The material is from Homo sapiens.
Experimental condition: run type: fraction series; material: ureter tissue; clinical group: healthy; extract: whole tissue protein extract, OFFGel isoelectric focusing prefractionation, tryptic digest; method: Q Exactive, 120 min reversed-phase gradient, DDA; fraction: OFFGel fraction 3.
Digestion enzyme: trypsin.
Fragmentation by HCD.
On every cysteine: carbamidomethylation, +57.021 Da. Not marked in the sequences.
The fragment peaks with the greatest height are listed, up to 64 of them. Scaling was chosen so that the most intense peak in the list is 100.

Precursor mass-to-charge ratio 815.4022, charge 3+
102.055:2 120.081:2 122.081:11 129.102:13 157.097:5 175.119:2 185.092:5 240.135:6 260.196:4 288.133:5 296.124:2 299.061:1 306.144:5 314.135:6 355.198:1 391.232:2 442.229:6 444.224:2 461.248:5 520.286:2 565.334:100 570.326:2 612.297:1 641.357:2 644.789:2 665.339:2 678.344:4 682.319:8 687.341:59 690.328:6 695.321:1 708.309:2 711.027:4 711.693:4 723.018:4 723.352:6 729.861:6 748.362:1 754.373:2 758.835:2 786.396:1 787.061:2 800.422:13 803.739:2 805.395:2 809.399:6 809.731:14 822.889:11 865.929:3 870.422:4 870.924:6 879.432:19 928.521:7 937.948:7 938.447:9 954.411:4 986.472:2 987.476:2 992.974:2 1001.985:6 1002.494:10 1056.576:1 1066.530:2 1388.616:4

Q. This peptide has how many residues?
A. Length: 22 residues.

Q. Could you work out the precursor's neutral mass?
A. First m/z − 1.00728, then × 3: 2443.185 Da.

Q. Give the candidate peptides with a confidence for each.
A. SPEKKATEDEGSEQKIPEATNR (confidence 99%)

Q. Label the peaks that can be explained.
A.
imm(E) 102.06
a2 157.10
y1 175.12
b2 185.09
b3-H2O 296.12
b3 314.14
internal PEK 355.20
b4 442.23
y4-NH3 444.22
y4 461.25
y9-NH3 2+ 520.29
b5 570.33
b6 641.36
y12 2+ 665.34
y6 687.34
y19 3+ 711.03
y13 2+ 729.86
b14 2+ 758.84
y7 800.42
precursor-H2O 3+ 809.40
precursor-NH3 3+ 809.73
b15 2+ 822.89
b16-H2O 2+ 870.42
b16-NH3 2+ 870.92
b16 2+ 879.43
y8 928.52
y17 2+ 937.95
y17 2+ M+1 938.45
b9 986.47
b9 M+1 987.48
y18-H2O 2+ 992.97
y18 2+ 1001.99
y18 2+ M+1 1002.49
y9 1056.58
b13 1388.62